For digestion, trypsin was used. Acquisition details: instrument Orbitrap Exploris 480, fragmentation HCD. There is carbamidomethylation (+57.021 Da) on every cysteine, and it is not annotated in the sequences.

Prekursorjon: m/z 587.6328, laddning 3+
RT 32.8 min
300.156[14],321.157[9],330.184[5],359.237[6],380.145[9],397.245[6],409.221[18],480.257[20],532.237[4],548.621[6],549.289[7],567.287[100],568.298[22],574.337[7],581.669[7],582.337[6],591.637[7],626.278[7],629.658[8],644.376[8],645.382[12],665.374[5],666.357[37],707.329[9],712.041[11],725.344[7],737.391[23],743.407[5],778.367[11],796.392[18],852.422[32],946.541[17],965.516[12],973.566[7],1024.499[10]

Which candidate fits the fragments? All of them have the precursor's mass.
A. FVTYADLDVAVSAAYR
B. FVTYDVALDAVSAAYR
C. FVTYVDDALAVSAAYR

Answer: B

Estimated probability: 99%
Identified fragments: 300.156 (int(ALD)), 321.157 (y2-NH3), 330.184 (b3-H2O), 380.145 (int(TYD)), 409.221 (y3), 480.257 (y4), 567.287 (y5), 568.298 (y11++), 626.278 (b5), 666.357 (y6), 707.329 (b6-H2O), 725.344 (b6), 737.391 (y7), 778.367 (b7-H2O), 796.392 (b7), 852.422 (y8), 965.516 (y9), 1024.499 (b9)